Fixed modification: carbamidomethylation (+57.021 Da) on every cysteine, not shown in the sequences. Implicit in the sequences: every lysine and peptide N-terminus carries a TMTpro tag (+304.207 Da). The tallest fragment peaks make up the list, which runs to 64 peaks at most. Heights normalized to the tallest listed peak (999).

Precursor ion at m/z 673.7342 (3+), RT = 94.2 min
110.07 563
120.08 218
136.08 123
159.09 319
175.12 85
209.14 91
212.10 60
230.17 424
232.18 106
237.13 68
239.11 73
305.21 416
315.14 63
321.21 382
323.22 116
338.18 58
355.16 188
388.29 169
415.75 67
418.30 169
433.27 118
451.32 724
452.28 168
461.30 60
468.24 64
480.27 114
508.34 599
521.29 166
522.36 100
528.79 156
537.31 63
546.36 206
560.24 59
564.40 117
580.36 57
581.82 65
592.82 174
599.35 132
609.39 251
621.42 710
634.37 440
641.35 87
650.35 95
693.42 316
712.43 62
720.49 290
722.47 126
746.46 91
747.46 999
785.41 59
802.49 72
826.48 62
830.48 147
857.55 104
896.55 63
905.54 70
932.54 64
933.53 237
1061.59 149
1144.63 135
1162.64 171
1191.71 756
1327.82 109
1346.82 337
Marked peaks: 451.32 y1 +K, 508.34 y2 +G, 621.42 y3 +L, 720.49 y4 +V, 857.55 y5 +H, 521.29 b2 +SE, 634.37 b3 +L, 747.46 b4 +L, 933.53 b5 +W, 1061.59 b6 +Q, 1162.64 b7 +T, 650.35 b8^2 +H, 1144.63 b7-H2O, 641.35 b8-H2O^2, 905.54 a5, 209.14 int HV-CO, 237.13 int HV, 239.11 int TH, 315.14 int WQ, 338.18 int THV, 110.07 imm. H, 159.09 imm. W, 305.21 tag ion
Assignment: SELLWQTHVLGK, probability 0.99
Mods: only the fixed ones
Chemical formula: C81[13C]14H153N19[15N]4O24
Backbone bonds with an ion: 10 of 11
Observed mass: 2018.181 Da
Likely also present: QLFHPEQLITGK/3 at m/z 673.73, with 546.36 b2, 609.39 y3, 693.42 b3, 722.47 y4, 830.48 b4

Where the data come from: organism=Mus musculus. Sample details: material: chondrocytes; extract: total protein (unenriched); fraction: 04. Peptides were generated by digestion with trypsin. Note that the instrument was Orbitrap Fusion Lumos.